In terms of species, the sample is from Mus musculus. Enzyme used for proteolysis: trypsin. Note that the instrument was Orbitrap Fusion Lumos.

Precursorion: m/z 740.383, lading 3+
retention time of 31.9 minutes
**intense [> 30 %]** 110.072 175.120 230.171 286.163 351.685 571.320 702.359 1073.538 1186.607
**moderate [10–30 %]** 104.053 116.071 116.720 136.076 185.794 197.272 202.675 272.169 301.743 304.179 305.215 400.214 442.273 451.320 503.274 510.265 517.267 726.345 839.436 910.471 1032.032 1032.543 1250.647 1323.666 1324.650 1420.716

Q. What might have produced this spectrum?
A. [TMTpro]-HEMPPHIYAITDTAYR
Conf.: 99%

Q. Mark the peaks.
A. 110.07 is immonium H, 702.36 is b3, 1073.54 is y9, 175.12 is y1, 571.32 is b2, 351.69 is b3²⁺, 286.16 is b2²⁺, 1186.61 is y10, 510.27 is y4, 400.21 is b4²⁺, 305.22 is intact tag, 1420.72 is y12, 517.27 is b6²⁺, 136.08 is immonium Y, 1323.67 is y11, 442.27 is b1, 839.44 is y7, 910.47 is y8, 726.35 is y6, 104.05 is immonium M